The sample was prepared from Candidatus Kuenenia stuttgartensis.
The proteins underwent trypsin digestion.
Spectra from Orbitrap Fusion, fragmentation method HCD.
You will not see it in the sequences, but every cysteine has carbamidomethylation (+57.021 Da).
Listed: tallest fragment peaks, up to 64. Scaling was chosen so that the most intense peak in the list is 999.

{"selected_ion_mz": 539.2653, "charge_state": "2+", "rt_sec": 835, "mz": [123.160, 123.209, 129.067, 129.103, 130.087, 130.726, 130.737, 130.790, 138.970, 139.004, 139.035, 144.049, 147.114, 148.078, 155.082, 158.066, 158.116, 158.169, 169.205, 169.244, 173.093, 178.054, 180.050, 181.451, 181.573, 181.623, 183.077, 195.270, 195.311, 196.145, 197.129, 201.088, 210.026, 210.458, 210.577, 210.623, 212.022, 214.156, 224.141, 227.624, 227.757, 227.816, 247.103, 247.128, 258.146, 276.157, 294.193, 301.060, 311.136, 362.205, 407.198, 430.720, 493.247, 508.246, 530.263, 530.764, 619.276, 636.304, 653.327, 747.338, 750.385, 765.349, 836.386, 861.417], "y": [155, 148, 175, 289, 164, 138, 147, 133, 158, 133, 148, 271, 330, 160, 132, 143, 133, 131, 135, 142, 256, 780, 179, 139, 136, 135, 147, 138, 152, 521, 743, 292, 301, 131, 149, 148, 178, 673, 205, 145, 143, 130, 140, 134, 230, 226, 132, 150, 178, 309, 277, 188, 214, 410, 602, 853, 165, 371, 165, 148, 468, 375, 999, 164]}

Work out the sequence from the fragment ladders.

The neutral mass calculated from the precursor m/z 539.2653 and charge 2+ is 1076.516 Da.

Series: y; read from: C-terminus; start: water plus a proton (19.018):
y1 147.114: +128.096 = K
y2 276.157: +129.043 = E
y3 407.198: +131.041 = M
y4 508.246: +101.048 = T
y5 636.304: +128.058 = Q
y6 765.349: +129.045 = E
y7 836.386: +71.037 = A
From the final y ion to the whole peptide (MH+): 241.14 = a gap, perhaps L/I + Q

Together the steps give <241.14>AEQTMEK, with each open stretch written as its mass.

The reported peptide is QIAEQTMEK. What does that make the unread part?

- QI: calculated 241.143, observed 241.14
The whole peptide comes to 1076.517 Da, against 1076.516 measured.

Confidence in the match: almost certain, 99%
Labelled peaks: 129.103 (y1-H2O+), 130.087 (y1-NH3+), 147.114 (y1+), 214.156 (a2+), 224.141 (b2-H2O+), 258.146 (y2-H2O+), 276.157 (y2+), 407.198 (y3+), 508.246 (y4+), 530.263 (precursor-H2O++), 619.276 (y5-NH3+), 636.304 (y5+), 653.327 (b6-H2O+), 747.338 (y6-H2O+), 765.349 (y6+), 836.386 (y7+)